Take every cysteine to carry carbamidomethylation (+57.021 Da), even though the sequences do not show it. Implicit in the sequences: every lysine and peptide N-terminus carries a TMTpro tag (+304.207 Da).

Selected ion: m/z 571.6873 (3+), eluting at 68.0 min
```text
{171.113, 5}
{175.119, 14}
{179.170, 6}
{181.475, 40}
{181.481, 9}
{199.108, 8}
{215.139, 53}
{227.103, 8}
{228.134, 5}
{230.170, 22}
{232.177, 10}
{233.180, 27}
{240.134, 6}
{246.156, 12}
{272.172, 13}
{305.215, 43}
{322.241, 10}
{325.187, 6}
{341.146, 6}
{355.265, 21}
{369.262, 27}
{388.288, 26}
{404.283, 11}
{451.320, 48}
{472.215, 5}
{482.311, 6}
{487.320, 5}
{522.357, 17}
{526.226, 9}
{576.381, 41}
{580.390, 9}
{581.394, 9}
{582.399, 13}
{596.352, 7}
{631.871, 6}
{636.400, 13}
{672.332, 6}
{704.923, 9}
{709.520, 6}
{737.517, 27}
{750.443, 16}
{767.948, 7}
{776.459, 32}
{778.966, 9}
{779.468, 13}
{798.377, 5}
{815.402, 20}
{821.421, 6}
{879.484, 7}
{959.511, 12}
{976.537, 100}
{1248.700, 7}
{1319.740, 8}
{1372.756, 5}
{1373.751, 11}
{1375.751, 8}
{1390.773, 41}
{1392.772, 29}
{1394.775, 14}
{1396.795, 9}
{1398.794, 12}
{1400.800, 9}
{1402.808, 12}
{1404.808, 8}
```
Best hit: KPENNAK (high)
Modified residues: only the fixed ones; Monoisotopic mass: 1712.0403 Da; Protein match: CKLF-like MARVEL transmembrane domain-containing protein 6 (Cmtm6, Q9CZ69); Protein positions: 167-173; Taxon: Mus musculus; Neutral mass: 1712.040 Da; Order not fixed by the main ion series: none
Fragment matches: whole tag = 305.215, internal-PEN = 341.146, b1^2+ = 369.262, y1 = 451.320, b3^2+ = 482.311, y2 = 522.357, internal-PENNA = 526.226, b5^2+ = 596.352, b6^2+ = 631.871, y3 = 636.400, a1 = 709.520, b1 = 737.517, y4 = 750.443, y5 = 879.484, y6-17 = 959.511, y6 = 976.537

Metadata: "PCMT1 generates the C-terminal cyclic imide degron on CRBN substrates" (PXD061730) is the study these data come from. Species in the dataset: Homo sapiens and Mus musculus. The peptides come from proteins digested with trypsin. Fragmentation by HCD; spectra measured on Orbitrap Eclipse.